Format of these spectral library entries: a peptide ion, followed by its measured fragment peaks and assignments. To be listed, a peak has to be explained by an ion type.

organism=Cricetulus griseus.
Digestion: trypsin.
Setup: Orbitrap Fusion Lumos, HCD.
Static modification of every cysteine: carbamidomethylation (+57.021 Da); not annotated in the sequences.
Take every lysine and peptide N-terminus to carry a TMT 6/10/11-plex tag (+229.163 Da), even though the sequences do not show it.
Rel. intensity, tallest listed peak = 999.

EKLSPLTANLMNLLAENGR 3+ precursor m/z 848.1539
[175.119,176] y1
[200.140,99] internal-NL-CO
[228.135,83] internal-NL
[230.171,802] whole tag
[246.091,81] internal-MN
[329.157,96] y3-NH3
[331.219,93] a1
[346.184,251] y3
[358.740,131] b2²⁺
[359.176,126] internal-NLM
[359.214,222] b1
[415.282,209] b3²⁺
[449.792,106] b4-H2O²⁺
[458.797,742] b4²⁺
[475.226,87] y4
[498.319,102] b5-H2O²⁺
[507.325,105] b5²⁺
[546.264,309] y5
[563.866,667] b6²⁺
[605.385,392] b7-H2O²⁺
[614.390,608] b7²⁺
[640.903,237] b8-H2O²⁺
[649.908,511] b8²⁺
[659.347,413] y6
[706.930,999] b9²⁺
[716.471,180] b2
[763.472,252] b10²⁺
[772.431,244] y7
[829.555,184] b3
[869.448,93] y8-NH3
[886.013,107] b12²⁺
[886.474,534] y8
[916.586,294] b4
[1017.514,670] y9
[1098.729,88] a6
[1126.721,104] b6
[1130.598,272] y10
[1244.640,271] y11
[1315.678,264] y12
[1412.849,94] b9
[1416.725,214] y13
[1626.861,200] y15
[1713.895,79] y16
Probability correct: 99%

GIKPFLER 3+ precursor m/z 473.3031
[158.093,91] y1-NH3
[175.119,590] y1
[230.171,999] whole tag
[287.135,41] y2-NH3
[287.192,119] b1
[304.162,34] y2
[358.213,44] internal-PFL
[372.282,90] a2
[379.271,482] b3²⁺
[400.219,35] y3-NH3
[400.276,140] b2
[417.246,37] y3
[427.797,38] b4²⁺
[501.332,492] b5²⁺
[509.817,72] y6²⁺
[557.874,144] b6²⁺
[564.315,43] y4
[566.358,34] y7²⁺
[622.394,89] b7²⁺
[644.341,74] y5-NH3
[661.367,285] y5
Probability correct: 99%